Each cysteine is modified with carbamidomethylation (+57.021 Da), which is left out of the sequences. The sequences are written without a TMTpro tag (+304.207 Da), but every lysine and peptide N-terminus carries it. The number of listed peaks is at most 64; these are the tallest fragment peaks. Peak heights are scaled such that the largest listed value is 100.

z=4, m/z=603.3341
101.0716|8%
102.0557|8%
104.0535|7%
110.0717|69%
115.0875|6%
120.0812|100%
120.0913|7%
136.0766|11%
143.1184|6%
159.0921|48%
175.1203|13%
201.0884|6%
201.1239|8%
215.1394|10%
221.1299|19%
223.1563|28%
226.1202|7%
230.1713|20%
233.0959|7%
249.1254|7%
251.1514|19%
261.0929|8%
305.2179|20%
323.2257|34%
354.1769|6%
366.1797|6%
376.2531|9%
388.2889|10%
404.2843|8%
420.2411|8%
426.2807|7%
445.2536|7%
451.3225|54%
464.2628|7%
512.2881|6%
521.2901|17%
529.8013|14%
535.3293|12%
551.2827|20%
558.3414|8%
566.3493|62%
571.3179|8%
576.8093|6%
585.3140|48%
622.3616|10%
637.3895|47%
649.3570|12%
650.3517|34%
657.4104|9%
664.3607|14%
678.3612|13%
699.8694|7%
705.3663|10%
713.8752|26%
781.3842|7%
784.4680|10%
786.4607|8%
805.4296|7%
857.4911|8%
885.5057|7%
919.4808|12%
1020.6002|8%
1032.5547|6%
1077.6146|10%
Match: HIDGSLNQWAVTFADK (confidence 99%)
Modified residues: only the fixed ones
Molecular formula: C97[13C]14H170N24[15N]4O31
Calculated monoisotopic mass: 2409.2938 Da
Cleavages seen: 10 of 15
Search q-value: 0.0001
Source protein: DmX-like protein 2 (Dmxl2, Q8BPN8)
Protein positions: 615-630
Taxon: Mus musculus
Neutral mass: 2409.307 Da
Order not fixed by the main ion series: H1-L6
Peak annotations: 101.0716 -> imm(Q); 110.0717 -> imm(H); 120.0812 -> imm(F); 159.0921 -> imm(W); 201.1239 -> internal-SL; 221.1299 -> internal-TF-CO; 249.1254 -> internal-TF; 305.2179 -> whole tag; 451.3225 -> y1; 464.2628 -> b6²⁺; 512.2881 -> b7-H2O²⁺; 521.2901 -> b7²⁺; 566.3493 -> y2; 576.8093 -> b8-NH3²⁺; 585.3140 -> b8²⁺; 637.3895 -> y3; 678.3612 -> b9²⁺; 705.3663 -> b10-NH3²⁺; 713.8752 -> b10²⁺; 784.4680 -> y4; 805.4296 -> b12-NH3²⁺; 885.5057 -> y5; 919.4808 -> y14-H2O²⁺

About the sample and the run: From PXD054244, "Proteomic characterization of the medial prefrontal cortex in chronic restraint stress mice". The sample was sourced from Mus musculus. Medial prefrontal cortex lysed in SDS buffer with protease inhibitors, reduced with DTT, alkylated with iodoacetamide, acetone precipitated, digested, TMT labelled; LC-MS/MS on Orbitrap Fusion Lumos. Sample conditions: material: medial prefrontal cortex. The peptides come from proteins digested with trypsin. MS/MS acquired on Orbitrap Fusion Lumos.